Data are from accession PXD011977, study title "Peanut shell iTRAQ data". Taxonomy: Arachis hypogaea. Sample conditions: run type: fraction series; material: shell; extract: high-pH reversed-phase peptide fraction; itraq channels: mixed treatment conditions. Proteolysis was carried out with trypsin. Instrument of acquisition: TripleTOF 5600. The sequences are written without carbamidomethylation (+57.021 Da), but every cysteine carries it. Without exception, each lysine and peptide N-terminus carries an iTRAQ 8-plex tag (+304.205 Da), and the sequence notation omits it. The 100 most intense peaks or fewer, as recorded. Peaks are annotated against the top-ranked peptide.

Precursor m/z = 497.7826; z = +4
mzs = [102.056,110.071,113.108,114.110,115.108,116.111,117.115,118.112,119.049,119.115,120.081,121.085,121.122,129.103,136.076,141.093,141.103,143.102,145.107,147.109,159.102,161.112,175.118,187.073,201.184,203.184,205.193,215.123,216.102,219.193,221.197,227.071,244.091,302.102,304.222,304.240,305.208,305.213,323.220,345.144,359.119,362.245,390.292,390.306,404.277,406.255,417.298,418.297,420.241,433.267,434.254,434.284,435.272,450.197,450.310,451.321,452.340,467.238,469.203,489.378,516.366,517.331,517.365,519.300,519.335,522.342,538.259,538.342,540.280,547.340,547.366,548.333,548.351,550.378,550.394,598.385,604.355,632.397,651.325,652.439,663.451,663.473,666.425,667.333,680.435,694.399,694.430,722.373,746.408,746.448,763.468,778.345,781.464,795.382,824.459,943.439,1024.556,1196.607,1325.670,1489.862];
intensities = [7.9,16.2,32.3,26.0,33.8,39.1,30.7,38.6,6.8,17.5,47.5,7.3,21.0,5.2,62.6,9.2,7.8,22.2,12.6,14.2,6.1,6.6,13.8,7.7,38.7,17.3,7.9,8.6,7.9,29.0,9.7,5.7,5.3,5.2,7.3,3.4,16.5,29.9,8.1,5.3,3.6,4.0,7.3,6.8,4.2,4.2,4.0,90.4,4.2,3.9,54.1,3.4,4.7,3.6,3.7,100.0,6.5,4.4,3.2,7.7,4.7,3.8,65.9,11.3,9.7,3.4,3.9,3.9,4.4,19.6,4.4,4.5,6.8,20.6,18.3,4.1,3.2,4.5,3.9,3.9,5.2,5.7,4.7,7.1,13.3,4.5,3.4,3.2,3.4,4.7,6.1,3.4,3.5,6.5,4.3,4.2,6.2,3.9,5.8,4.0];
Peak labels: 102.06 E immonium, 113.11 reporter, 114.11 reporter, 115.11 reporter, 116.11 reporter, 117.12 reporter, 118.11 reporter, 119.12 reporter, 121.12 reporter, 136.08 Y immonium, 305.21 tag ion, 345.14 internal TNE, 359.12 internal NEN(deam), 390.31 a1, 418.30 b1, 434.28 y1-NH3, 451.32 y1, 489.38 a2, 517.37 b2, 550.39 y2, 652.44 a3, 663.47 y3, 680.44 b3, 763.47 b4-H2O, 781.46 b4, 1024.56 b6, 1196.61 b8, 1325.67 b9
Sequences that fit:
1. LVYTNEN(deam)GEIVK: 0.90
PTMs: deamidation on N7 | Chemical formula: C75[13C]14H146N20[15N]2O28 | Monoisotopic mass: 1987.1087 Da | Error: -3.7 ppm | Explained intensity: 52% | Bond coverage: 9 of 11 | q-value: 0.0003 | Neutral mass: 1987.101 Da